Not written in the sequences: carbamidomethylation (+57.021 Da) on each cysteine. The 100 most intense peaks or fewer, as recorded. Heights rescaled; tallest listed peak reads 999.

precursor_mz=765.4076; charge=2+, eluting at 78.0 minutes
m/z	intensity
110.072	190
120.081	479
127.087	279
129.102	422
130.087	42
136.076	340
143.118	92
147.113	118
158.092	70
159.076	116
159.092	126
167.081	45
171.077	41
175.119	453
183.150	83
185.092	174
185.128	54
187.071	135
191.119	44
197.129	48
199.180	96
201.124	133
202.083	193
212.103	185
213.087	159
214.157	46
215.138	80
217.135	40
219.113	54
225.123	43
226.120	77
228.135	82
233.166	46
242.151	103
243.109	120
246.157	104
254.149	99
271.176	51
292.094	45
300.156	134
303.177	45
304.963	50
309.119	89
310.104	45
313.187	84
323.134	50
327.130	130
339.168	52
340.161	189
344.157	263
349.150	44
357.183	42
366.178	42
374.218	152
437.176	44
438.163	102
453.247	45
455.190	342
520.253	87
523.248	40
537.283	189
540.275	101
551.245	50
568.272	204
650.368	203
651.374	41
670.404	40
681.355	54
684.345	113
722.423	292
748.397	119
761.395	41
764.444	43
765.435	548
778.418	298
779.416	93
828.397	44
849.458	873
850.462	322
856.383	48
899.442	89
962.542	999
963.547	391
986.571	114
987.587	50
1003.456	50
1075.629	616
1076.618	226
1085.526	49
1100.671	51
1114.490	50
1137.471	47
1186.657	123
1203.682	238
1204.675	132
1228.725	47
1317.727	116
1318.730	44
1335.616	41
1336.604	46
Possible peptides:
1. DPNQLLAQLYAQR (confidence 0.99)
Modified residues: none
Theoretical neutral mass: 1528.7998 Da
Explained intensity: 57%
Bonds covered: 11 of 12
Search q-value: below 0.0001
Species: Dreissena polymorpha
Neutral mass: 1528.801 Da
Stretches of unproven order: D1-P2
Fragment annotation:
y1 +R	175.119
y2 +Q	303.177
y3 +A	374.218
y4 +Y	537.283
y5 +L	650.368
y6 +Q	778.418
y7 +A	849.458
y8 +L	962.542
y9 +L	1075.629
y10 +Q	1203.682
y11 +N	1317.727
b2 +DP	213.087
b3 +N	327.130
b4 +Q	455.190
b5 +L	568.272
b6 +L	681.355
y1-NH3	158.092
y3-NH3	357.183
y4-NH3	520.253
y6-NH3	761.395
y10-NH3	1186.657
b3-H2O	309.119
b3-NH3	310.104
b4-H2O	437.176
b4-NH3	438.163
b5-NH3	551.245
a2	185.092
a5	540.275
int LA	185.128
int PN	212.103
int QL-CO	214.157
int QL	242.151
int NQ	243.109
int LAQ	313.187
int PNQ	340.161
int PNQL	453.247
imm(Y)	136.076
y5 isotope	651.374
y6 isotope	779.416
y7 isotope	850.462
y8 isotope	963.547
y10 isotope	1204.675
y11 isotope	1318.730

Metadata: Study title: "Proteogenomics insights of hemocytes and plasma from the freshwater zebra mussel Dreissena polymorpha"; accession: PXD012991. The specimen is from Dreissena polymorpha. The peptides come from proteins digested with trypsin. MS used: Q Exactive.